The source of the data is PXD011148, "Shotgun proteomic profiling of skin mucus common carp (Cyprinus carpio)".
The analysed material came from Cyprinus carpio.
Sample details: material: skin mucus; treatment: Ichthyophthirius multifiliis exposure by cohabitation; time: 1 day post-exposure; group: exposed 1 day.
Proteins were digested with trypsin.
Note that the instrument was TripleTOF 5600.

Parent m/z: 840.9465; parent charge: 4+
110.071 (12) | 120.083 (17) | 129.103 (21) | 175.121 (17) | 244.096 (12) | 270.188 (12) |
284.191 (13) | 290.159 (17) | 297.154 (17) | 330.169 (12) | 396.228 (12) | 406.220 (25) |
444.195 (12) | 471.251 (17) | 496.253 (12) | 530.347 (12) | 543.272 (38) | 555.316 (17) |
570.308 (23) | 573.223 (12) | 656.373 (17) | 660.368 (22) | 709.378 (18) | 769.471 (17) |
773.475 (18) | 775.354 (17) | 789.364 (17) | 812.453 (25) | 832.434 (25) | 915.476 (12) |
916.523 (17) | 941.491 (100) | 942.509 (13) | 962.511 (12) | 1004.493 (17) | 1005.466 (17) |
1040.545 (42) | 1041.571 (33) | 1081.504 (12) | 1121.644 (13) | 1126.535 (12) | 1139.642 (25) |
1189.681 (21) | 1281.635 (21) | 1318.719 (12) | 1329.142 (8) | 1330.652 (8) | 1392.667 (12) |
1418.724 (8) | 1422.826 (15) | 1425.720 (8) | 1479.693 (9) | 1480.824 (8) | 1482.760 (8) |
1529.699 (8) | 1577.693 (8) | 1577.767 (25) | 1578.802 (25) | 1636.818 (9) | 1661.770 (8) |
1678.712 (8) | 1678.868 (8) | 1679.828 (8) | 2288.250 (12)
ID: AALKGELEEVVLGLLM[Oxidation]TPAQYDSFLLHGAMK
P(correct): 0.90
Calculated monoisotopic mass: 3359.7509 Da
Precursor mass error: +1.8 ppm
Explained intensity: 40%
Protein match: Annexin (LOC109083873, A0A8C2IZC4)
Species: Cyprinus carpio
Stretches of unproven order: A1-E8, L12-L14, L15-T17, P18-Q20, Y21-S23, F24-L26, H27-K31
Fragment assignments: 110.07 is imm H; 120.08 is imm F; 129.10 is y(1)-H2O; 297.15 is int. PAQ; 471.25 is b(9)(2+); 543.27 is y(5); 570.31 is b(11)(2+); 812.45 is b(8); 916.52 is y(8); 941.49 is b(9); 1040.55 is b(10); 1139.64 is b(11); 1281.64 is y(11); 1330.65 is y(24)-H2O(2+); 1392.67 is y(12)-NH3; 1422.83 is b(14); 1577.77 is y(14); 1661.77 is y(15)-NH3